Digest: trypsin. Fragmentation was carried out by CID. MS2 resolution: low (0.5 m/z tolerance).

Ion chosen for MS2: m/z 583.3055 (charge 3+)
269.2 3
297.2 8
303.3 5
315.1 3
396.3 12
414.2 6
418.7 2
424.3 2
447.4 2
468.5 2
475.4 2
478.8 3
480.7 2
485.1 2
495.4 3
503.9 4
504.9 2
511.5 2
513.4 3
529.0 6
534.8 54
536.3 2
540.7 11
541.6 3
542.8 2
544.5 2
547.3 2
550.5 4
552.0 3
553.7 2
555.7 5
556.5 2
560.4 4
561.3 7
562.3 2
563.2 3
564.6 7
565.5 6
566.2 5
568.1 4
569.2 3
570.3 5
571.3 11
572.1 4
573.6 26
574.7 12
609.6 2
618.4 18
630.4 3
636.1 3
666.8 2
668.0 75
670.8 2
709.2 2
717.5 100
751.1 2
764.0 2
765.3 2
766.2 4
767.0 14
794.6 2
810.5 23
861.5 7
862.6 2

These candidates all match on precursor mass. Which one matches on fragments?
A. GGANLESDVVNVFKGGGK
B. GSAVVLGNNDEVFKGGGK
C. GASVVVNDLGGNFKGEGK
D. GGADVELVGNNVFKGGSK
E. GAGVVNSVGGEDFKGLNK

C. Matched fragment ions of the b and y series: 3 for A, 7 for B, 12 for C, 5 for D and 3 for E.

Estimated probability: 0.99
Assigned peaks:
m/z 503.9: y10++
m/z 561.3: y11++
m/z 618.4: y12++
m/z 668.0: y13++
m/z 717.5: y14++
m/z 767.0: y15++
m/z 810.5: y16++
m/z 540.7: y16+++
m/z 414.2: b5
m/z 513.4: b6
m/z 297.2: b4-H2O
m/z 396.3: b5-H2O
m/z 534.8: y16-H2O+++ or b17+++